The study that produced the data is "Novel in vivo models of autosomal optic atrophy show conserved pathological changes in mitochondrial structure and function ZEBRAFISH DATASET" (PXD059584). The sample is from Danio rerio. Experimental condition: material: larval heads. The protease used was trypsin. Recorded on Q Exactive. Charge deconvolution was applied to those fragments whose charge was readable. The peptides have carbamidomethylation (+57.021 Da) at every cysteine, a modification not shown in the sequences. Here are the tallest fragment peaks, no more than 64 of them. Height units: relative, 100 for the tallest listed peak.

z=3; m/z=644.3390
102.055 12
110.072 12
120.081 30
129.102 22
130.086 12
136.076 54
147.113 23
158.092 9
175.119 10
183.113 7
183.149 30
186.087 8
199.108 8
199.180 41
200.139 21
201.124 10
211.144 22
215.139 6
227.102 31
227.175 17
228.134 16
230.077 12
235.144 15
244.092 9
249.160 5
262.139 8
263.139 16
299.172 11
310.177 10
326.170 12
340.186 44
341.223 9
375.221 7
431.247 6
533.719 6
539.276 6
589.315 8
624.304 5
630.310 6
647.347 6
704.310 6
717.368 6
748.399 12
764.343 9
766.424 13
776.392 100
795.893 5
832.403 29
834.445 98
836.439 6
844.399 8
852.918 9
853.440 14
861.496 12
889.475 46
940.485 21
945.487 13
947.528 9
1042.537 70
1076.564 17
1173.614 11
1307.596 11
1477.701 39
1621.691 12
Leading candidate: TFRIEEIPLDQVDLDK
Confidence: 90%
Modifications: none; Chemical formula: C86H139N21O29; Theoretical neutral mass: 1930.0048 Da; Error: -5.0 ppm; Cleavages seen: 10 of 15
Matched peaks:
102.06	immonium E
120.08	immonium F
129.10	y1-H2O
130.09	y1-NH3
147.11	y1
262.14	y2
326.17	int PLD
340.19	int EIP
375.22	y3
589.32	y5
647.35	b5
717.37	y6
748.40	a6
776.39	b6
832.40	y7
889.48	b7
945.49	y8
1042.54	y9